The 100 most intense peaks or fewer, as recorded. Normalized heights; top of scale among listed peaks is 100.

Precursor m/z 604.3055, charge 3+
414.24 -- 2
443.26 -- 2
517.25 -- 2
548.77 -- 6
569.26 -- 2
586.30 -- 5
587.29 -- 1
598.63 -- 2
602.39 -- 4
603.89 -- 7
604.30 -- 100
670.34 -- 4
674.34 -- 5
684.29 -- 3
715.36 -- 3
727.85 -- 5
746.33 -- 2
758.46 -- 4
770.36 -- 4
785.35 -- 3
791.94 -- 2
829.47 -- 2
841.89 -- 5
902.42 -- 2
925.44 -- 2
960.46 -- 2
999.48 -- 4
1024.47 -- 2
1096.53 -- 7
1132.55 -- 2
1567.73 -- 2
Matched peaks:
* 604.30 = parent³⁺
* 1096.53 = y_9
* 548.77 = y_9²⁺
* 841.89 = y_14²⁺
* 674.34 = y_5
* 727.85 = y_12²⁺
* 670.34 = y_11²⁺
* 770.36 = b_13²⁺
* 999.48 = y_8
* 785.35 = y_13²⁺
* 715.36 = b_6
* 569.26 = b_5-H2O
* 598.63 = parent-NH3³⁺
* 902.42 = y_7
* 1024.47 = b_9
Candidates, best first:
1. KLDDDKPPDIC[Carbamidomethyl]LEPR, probability 0.99
Modified residues: carbamidomethylation on C11 | Chemical formula: C77H127N21O27S | Theoretical neutral mass: 1809.8931 Da | Explained intensity: 79% | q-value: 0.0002 | Protein match: PHD finger protein 24 (Phf24, Q80TL4) | Residues: 110-124 | Species: Mus musculus

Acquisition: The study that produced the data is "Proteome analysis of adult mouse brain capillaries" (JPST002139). The biological source of the sample is Mus musculus. Recorded for this sample: time: adult. Digestion of the proteins employed trypsin. The measurements were made on TripleTOF 5600.